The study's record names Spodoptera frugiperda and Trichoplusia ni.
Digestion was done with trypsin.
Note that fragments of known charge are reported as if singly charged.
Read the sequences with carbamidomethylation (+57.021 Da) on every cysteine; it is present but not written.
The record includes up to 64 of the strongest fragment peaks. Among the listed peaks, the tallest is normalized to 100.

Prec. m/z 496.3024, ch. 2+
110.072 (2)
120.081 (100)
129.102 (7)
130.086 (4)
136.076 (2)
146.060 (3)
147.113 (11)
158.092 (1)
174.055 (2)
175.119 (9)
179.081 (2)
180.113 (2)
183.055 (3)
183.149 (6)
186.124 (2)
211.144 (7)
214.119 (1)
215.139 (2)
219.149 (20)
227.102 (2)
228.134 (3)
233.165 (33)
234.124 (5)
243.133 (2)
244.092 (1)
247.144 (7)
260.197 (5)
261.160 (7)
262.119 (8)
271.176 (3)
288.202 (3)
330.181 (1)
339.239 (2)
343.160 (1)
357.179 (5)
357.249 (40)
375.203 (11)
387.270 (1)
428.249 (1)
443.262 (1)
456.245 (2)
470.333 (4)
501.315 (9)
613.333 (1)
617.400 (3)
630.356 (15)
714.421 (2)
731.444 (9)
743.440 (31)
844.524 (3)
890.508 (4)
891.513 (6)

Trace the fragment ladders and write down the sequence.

Since the precursor at m/z 496.3024 has charge 2+, its neutral mass is 990.590 Da.

y series from the C-terminal end, starting value H2O + H+ (19.018):
y1 147.113: +128.095 = K
y2 260.197: +113.084 = L/I
y3 357.249: +97.052 = P
y4 470.333: +113.084 = L/I
y5 617.400: +147.067 = F
y6 731.444: +114.044 = N
y7 844.524: +113.080 = L/I
From the end of the y ladder to the whole peptide (MH+): 147.07 = F

b ladder from the N-terminus, baseline proton = 1.007:
b2 261.160: +260.153 = a gap consistent with F + L/I
b3 375.203: +114.043 = N

Record: peptide FLNFLPLK, matched; mass 990.590 Da, calculated. Telling L from I takes more than these masses.

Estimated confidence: confident, 99%
Peaks accounted for: F immonium at 120.081, y1-H2O at 129.102, y1-NH3 at 130.086, y1 at 147.113, int(LP-CO) at 183.149, int(LP) at 211.144, int(LN) at 228.134, a2 at 233.165, int(NF-CO) at 234.124, y2 at 260.197, b2 at 261.160, int(NF) at 262.119, y3-H2O at 339.239, y3 at 357.249, b3 at 375.203, y4 at 470.333, y5 at 617.400, y6-NH3 at 714.421, y6 at 731.444, y7 at 844.524